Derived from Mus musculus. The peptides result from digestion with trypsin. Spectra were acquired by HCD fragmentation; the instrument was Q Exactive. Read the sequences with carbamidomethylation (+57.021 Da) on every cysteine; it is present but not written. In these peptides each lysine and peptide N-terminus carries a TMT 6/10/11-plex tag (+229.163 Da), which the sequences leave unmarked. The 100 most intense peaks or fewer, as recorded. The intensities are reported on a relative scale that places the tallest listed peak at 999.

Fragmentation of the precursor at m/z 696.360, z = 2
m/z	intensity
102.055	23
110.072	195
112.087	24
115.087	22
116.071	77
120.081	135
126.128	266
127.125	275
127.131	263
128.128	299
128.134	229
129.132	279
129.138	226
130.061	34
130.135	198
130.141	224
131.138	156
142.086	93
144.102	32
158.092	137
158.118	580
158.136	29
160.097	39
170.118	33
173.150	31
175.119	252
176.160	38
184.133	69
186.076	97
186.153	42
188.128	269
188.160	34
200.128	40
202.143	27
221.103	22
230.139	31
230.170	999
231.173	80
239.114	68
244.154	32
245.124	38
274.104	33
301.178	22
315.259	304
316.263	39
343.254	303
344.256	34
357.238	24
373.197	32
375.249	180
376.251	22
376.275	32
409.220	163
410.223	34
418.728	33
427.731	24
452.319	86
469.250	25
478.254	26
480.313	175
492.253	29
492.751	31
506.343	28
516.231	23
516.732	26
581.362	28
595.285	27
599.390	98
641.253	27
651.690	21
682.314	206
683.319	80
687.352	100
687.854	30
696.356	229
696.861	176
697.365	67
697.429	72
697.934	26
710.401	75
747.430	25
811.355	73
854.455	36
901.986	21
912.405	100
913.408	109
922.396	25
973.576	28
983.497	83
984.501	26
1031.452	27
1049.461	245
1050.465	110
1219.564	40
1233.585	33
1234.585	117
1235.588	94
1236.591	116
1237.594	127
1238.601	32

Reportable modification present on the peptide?
Negative.

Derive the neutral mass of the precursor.
1390.705 Da, where the mass equals 2 times (m/z − 1.00728).

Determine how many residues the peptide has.
A total of 10 residues.

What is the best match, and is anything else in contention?
LHTESGEFSR
Est. probability: 99%

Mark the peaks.
102.055 E immonium, 110.072 H immonium, 112.087 R-NH3 immonium, 120.081 F immonium, 126.128 reporter, 127.125 reporter, 127.131 reporter, 128.128 reporter, 128.134 reporter, 129.132 reporter, 129.138 reporter, 130.135 reporter, 130.141 reporter, 131.138 reporter, 158.092 y1-NH3, 175.119 y1, 230.170 cleaved tag, 231.173 cleaved tag isotope, 245.124 y2-NH3, 274.104 int(ESG), 315.259 a1, 316.263 a1 isotope, 343.254 b1, 344.256 b1 isotope, 409.220 y3, 410.223 y3 isotope, 418.728 b6-H2O^2+, 427.731 b6^2+, 452.319 a2, 480.313 b2, 492.253 b7^2+, 492.751 b7^2+ isotope, 516.231 y9-H2O^2+, 516.732 y9-H2O^2+ isotope, 581.362 b3, 595.285 y5, 682.314 y6, 683.319 y6 isotope, 687.352 parent-H2O^2+, 687.854 parent-H2O^2+ isotope, 696.356 parent^2+, 696.861 parent^2+ isotope, 697.365 parent^2+ 2nd isotope, 710.401 b4, 811.355 y7, 854.455 b6, 912.405 y8, 913.408 y8 isotope, 983.497 b7, 984.501 b7 isotope, 1031.452 y9-H2O, 1049.461 y9, 1050.465 y9 isotope